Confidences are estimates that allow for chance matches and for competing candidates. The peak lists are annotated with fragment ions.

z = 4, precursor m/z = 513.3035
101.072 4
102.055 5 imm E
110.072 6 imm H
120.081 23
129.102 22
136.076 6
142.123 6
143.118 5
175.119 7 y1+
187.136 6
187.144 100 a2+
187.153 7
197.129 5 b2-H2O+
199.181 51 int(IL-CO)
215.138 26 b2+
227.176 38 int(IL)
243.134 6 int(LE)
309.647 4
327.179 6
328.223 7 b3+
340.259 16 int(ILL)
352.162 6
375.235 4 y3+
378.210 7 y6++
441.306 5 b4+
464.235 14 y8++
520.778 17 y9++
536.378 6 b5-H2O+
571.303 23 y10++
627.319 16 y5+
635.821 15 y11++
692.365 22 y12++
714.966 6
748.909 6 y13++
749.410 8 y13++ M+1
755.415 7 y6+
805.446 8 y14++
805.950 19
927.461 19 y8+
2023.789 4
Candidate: TILLLLLETLGDKDHSIR
Reliability: 99%
Close rivals: n/a
PTMs: none | Theoretical neutral mass: 2049.1834 Da | Intensity explained: 78% | Protein match: CLIP-associating protein 1 (CLASP1, Q7Z460) | Location: 1346-1363 | Taxon: Homo sapiens

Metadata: The sample comes from Homo sapiens. Sample conditions: material: kidney tissue; method: LC-MS/MS, Q Exactive HF. Peptides were generated by digestion with trypsin. Tandem mass spectra were obtained by HCD.